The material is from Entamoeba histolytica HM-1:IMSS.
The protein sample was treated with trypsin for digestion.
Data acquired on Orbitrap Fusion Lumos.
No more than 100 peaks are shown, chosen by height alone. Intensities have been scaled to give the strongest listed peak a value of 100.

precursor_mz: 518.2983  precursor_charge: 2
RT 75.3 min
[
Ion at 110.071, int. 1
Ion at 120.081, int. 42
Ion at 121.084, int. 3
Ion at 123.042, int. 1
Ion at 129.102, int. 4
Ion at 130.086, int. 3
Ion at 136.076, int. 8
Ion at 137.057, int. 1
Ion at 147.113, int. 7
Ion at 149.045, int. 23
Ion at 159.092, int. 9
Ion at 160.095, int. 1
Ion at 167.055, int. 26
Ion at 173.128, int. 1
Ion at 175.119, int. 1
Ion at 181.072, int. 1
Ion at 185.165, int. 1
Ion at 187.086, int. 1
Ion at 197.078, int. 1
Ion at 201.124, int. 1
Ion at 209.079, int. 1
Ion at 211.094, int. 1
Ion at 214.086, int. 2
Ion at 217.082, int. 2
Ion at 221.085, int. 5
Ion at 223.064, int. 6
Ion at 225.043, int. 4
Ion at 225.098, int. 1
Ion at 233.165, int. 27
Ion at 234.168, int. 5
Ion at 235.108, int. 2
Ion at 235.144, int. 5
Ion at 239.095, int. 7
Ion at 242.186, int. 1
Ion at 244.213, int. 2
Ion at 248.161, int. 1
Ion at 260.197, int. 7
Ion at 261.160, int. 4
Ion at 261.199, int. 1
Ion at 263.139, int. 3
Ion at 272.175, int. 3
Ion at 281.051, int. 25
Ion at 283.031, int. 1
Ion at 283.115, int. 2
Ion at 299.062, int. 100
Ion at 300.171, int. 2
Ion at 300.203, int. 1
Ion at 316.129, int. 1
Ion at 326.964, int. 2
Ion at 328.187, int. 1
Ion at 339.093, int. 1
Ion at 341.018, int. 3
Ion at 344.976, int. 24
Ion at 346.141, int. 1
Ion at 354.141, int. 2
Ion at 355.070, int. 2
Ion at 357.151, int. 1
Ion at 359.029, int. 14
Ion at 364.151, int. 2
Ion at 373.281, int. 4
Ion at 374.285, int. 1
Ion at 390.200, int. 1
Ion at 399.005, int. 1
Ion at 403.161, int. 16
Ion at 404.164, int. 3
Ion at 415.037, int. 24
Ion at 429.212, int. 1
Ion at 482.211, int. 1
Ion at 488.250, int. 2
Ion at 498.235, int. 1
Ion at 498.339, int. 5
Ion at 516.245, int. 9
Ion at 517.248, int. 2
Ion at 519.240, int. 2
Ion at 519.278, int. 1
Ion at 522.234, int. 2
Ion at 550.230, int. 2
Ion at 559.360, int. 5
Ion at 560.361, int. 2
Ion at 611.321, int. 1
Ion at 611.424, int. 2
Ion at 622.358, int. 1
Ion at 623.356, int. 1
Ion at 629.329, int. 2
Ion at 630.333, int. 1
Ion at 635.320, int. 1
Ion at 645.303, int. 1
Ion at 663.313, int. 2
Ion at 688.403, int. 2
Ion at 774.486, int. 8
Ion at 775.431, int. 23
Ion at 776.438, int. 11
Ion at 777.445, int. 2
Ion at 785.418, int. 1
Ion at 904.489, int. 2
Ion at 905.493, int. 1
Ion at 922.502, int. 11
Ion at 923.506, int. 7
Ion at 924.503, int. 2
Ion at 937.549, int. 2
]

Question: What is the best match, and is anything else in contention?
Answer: {"LFSEWILK": "confident"}

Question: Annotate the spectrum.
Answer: 147.113 [y1] | 260.197 [y2] | 373.281 [y3] | 559.360 [y4] | 688.403 [y5] | 775.431 [y6] | 922.502 [y7] | 261.160 [b2] | 663.313 [b5] | 129.102 [y1-18] | 130.086 [y1-17] | 242.186 [y2-18] | 904.489 [y7-18] | 645.303 [b5-18] | 233.165 [a2] | 635.320 [a5] | 346.141 [internal FSE-18] | 364.151 [internal FSE] | 403.161 [internal SEW] | 429.212 [internal EWI] | 516.245 [internal SEWI] | 550.230 [internal FSEW] | 120.081 [immonium F] | 159.092 [immonium W] | 121.084 [immonium F 13C] | 160.095 [immonium W 13C] | 234.168 [a2 13C] | 261.199 [y2 13C] | 374.285 [y3 13C] | 404.164 [internal SEW 13C] | 517.248 [internal SEWI 13C] | 560.361 [y4 13C] | 776.438 [y6 13C] | 777.445 [y6 13C2] | 905.493 [y7-18 13C] | 923.506 [y7 13C] | 924.503 [y7 13C2]